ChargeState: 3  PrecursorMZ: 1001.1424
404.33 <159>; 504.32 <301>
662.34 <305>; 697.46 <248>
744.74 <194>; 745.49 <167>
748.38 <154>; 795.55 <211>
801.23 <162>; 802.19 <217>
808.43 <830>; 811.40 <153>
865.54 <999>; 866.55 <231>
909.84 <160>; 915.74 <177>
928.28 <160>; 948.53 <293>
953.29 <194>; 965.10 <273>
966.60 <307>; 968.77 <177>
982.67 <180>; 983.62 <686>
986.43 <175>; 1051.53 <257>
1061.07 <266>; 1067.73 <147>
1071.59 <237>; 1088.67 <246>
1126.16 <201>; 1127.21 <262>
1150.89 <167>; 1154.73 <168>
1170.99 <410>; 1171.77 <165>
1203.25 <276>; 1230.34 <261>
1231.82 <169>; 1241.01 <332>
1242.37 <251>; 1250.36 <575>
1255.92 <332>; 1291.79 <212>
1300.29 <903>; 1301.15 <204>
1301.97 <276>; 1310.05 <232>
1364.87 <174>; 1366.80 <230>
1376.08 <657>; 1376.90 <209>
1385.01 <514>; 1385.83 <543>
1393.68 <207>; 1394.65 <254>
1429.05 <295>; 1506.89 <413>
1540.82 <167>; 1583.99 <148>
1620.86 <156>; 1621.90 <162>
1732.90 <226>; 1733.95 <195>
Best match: (+27.99)-NM(+15.99)ITGTSQADC(+57.02)AVLIIDSTTGGFEAGISK, 80%
Neutral mass: 3000.405 Da
Matched peaks:
404.33 <159> y4; 504.32 <301> b4
662.34 <305> b6; 697.46 <248> unassigned
744.74 <194> unassigned; 745.49 <167> unassigned
748.38 <154> y15^2; 795.55 <211> unassigned
801.23 <162> unassigned; 802.19 <217> unassigned
808.43 <830> y8; 811.40 <153> unassigned
865.54 <999> y9; 866.55 <231> y9 13C
909.84 <160> unassigned; 915.74 <177> b17-H2O^2
928.28 <160> unassigned; 948.53 <293> b9
953.29 <194> unassigned; 965.10 <273> unassigned
966.60 <307> y10; 968.77 <177> unassigned
982.67 <180> unassigned; 983.62 <686> unassigned
986.43 <175> unassigned; 1051.53 <257> unassigned
1061.07 <266> unassigned; 1067.73 <147> y11
1071.59 <237> unassigned; 1088.67 <246> b21-H2O^2
1126.16 <201> b22^2; 1127.21 <262> y22^2
1150.89 <167> unassigned; 1154.73 <168> y12
1170.99 <410> y23^2; 1171.77 <165> unassigned
1203.25 <276> unassigned; 1230.34 <261> unassigned
1231.82 <169> unassigned; 1241.01 <332> unassigned
1242.37 <251> unassigned; 1250.36 <575> unassigned
1255.92 <332> unassigned; 1291.79 <212> unassigned
1300.29 <903> y26^2; 1301.15 <204> unassigned
1301.97 <276> unassigned; 1310.05 <232> unassigned
1364.87 <174> unassigned; 1366.80 <230> unassigned
1376.08 <657> b27-H2O^2; 1376.90 <209> unassigned
1385.01 <514> b27^2; 1385.83 <543> unassigned
1393.68 <207> b13; 1394.65 <254> unassigned
1429.05 <295> unassigned; 1506.89 <413> b14
1540.82 <167> unassigned; 1583.99 <148> unassigned
1620.86 <156> unassigned; 1621.90 <162> unassigned
1732.90 <226> b16; 1733.95 <195> b16 13C

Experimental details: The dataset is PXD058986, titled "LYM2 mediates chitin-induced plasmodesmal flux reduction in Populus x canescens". The sample is from Populus tremula x Populus alba. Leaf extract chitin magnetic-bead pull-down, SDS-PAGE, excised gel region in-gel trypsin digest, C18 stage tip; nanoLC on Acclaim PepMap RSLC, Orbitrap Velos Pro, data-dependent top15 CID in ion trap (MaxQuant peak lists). Conditions of this sample: strain: INRA 717-1B4; material: leaf; extract: chitin bead affinity pull-down, SDS-PAGE gel slice in-gel tryptic digest. The protease used was trypsin. MS instrument: LTQ Orbitrap Velos. The fragment scans are low resolution (about ±0.5 m/z).